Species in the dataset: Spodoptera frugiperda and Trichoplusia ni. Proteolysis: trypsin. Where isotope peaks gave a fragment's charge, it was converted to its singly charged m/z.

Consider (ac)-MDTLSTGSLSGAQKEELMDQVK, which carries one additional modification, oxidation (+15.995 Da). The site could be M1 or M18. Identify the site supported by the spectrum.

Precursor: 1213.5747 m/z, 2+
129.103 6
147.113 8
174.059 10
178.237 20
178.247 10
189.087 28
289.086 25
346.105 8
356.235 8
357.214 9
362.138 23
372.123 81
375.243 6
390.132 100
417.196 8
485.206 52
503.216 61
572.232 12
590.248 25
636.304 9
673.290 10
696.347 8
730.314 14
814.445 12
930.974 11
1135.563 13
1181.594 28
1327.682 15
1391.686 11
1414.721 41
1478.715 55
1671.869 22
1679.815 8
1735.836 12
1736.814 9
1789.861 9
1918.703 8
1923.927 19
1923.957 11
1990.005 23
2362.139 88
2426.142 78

b3 at 390.132, b4 at 503.216 and y13 at 1478.715 can be explained by M18 but not by M1. Site assignment: M18 ((ac)-MDTLSTGSLSGAQKEELM(ox)DQVK).

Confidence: 0.99
Fragment matches: 147.113 y1, 636.304 y5, 1135.563 y9, 1391.686 y12, 696.347 y12++, 1478.715 y13, 1735.836 y16, 1923.927 y18, 174.059 b1, 289.086 b2, 390.132 b3, 503.216 b4, 590.248 b5, 129.103 y1-H2O, 357.214 y3-NH3, 1327.682 y12-CH4SO, 1414.721 y13-CH4SO, 372.123 b3-H2O, 485.206 b4-H2O, 572.232 b5-H2O, 673.290 b6-H2O, 730.314 b7-H2O, 362.138 a3, 2426.142 prec, 189.087 int(ST), 417.196 int(DTLS)